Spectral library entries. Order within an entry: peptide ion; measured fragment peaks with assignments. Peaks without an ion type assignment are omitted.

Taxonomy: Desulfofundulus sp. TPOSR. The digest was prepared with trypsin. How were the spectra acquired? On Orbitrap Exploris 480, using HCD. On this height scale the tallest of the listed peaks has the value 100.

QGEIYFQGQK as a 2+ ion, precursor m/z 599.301
101.07	14	a1
102.06	9	imm. E
120.08	6	imm. F
129.10	18	y1-H2O
130.09	5	y1-NH3
136.08	11	imm. Y
147.11	13	y1
158.09	4	a2
168.08	11	b2-H2O
169.06	10	b2-NH3
186.09	15	b2
258.15	6	y2-NH3
275.17	4	y2
276.14	4	FQ internal
277.16	3	IY internal
297.12	14	b3-H2O
298.10	21	b3-NH3
314.15	3	QGQ internal
315.13	20	b3
332.19	31	y3
410.21	11	b4-H2O
411.19	19	b4-NH3
439.20	3	YFQ internal
442.24	5	y7++
443.23	14	y4-NH3
460.25	20	y4
573.27	12	b5-H2O
574.26	6	b5-NH3
590.30	91	prec-H2O++
607.32	62	y5
720.34	7	b6-H2O
753.36	10	y6-NH3
770.39	100	y6
848.40	6	b7-H2O
883.47	29	y7
905.42	6	b8-H2O
1012.51	13	y8
1033.48	5	b9-H2O
1069.54	13	y9
Certainty: 0.99

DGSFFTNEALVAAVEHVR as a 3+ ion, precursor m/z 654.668
102.06	14	imm. E
120.08	100	imm. F
173.06	15	b2
175.12	18	y1
232.09	18	a3
242.08	18	b3-H2O
260.09	39	b3
389.15	17	b4-H2O
411.24	14	y3
416.18	15	TNEA internal
639.36	19	y5
704.88	19	y13++
710.40	36	y6
778.42	24	y14++
781.44	89	y7
880.49	59	y8
993.59	29	y9
1064.61	22	y10
1193.68	18	y11
Certainty: 0.99

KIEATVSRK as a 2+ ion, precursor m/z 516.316
101.11	8	a1
129.10	91	y1-H2O
130.09	2	y1-NH3
147.11	6	y1
213.13	4	b4-NH3++
214.19	3	a2
224.18	4	b2-H2O
225.16	3	b2-NH3
242.19	7	b2
243.13	2	IE internal
353.22	2	b3-H2O
354.20	2	b3-NH3
371.23	5	b3
386.72	3	y7-H2O++
390.25	4	y3
395.73	5	y7++
414.27	2	a4
442.27	2	b4
443.26	5	b8++
452.27	30	y8++
489.32	6	y4
507.31	10	prec-H2O++
507.80	19	prec-NH3++
590.36	15	y5
661.40	26	y6
772.44	7	y7-H2O
773.42	5	y7-NH3
790.45	100	y7
885.52	3	b8
886.51	3	y8-NH3
903.53	49	y8
Certainty: 0.99

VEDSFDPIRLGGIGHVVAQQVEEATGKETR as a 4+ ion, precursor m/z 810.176
101.07	14	imm. Q
102.06	12	imm. E
110.07	16	imm. H
120.08	9	imm. F
201.12	57	a2
229.12	53	b2
276.17	22	y2
344.15	13	b3
446.24	9	y8++
590.33	24	y5
689.35	9	y20+++
691.37	29	y6
723.86	12	y13++
762.42	27	y7
773.40	27	y14++
797.41	24	b15++
805.92	24	prec-NH3++++
806.17	24	prec-NH3++++ isotope
822.94	15	y15++
846.94	16	b16++
849.14	33	y24+++
849.47	59	y24+++ isotope
882.47	15	y16-H2O++
887.49	18	y25+++
891.46	40	y8
919.98	9	y17++
932.00	10	b18++
932.50	14	b18++ isotope
936.50	10	y26+++
936.83	23	y26+++ isotope
965.51	16	y27+++
996.03	27	b19++
1003.86	49	y28+++
1004.19	100	y28+++ isotope
1020.50	45	y9
1046.87	15	y29+++
1047.20	41	y29+++ isotope
1060.07	30	b20++
1060.56	44	b20++ isotope
1119.57	20	y10
Certainty: 0.99